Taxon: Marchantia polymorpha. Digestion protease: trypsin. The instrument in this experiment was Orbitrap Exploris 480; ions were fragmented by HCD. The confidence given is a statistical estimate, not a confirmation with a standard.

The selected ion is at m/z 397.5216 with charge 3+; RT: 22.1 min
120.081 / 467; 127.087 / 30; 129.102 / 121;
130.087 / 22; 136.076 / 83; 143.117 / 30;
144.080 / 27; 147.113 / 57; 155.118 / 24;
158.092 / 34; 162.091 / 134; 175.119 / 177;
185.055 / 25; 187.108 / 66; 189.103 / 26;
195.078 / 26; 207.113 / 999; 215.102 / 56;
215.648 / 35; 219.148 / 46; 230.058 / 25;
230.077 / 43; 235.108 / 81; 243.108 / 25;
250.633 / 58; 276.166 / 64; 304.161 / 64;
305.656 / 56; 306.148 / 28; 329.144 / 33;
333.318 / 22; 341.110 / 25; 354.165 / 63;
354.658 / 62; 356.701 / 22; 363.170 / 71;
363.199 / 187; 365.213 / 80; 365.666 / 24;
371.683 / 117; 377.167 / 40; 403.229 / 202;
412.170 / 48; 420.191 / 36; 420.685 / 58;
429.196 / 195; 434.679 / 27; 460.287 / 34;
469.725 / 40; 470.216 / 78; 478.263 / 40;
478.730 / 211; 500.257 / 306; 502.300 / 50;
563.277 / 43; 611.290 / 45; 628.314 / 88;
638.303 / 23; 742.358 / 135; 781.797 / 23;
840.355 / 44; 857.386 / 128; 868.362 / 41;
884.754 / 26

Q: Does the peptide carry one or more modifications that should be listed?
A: Nope.

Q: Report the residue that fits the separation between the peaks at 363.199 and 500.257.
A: Gap of 137.058 observed, consistent with residue mass 137.059 for histidine (H).

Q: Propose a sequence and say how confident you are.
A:
* SFVDNQHSTR (99%)

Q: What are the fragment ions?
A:
- 207.11: a2
- 120.08: imm F
- 500.26: y4
- 478.73: y8^2
- 429.20: y7^2
- 363.20: y3
- 175.12: y1
- 742.36: y6
- 857.39: y7
- 371.68: y6^2
- 628.31: y5
- 235.11: b2
- 470.22: y8-NH3^2
- 363.17: y6-NH3^2
- 187.11: int VD-CO
- 276.17: y2
- 250.63: y4^2
- 420.69: y7-NH3^2
- 305.66: y5-H2O^2
- 215.10: int VD
- 611.29: y5-NH3
- 840.36: y7-NH3
- 230.08: int DN
- 469.73: y8-H2O^2
- 420.19: y7-H2O^2
- 158.09: y1-NH3
- 329.14: int VDN
- 306.15: y5-NH3^2
- 243.11: int NQ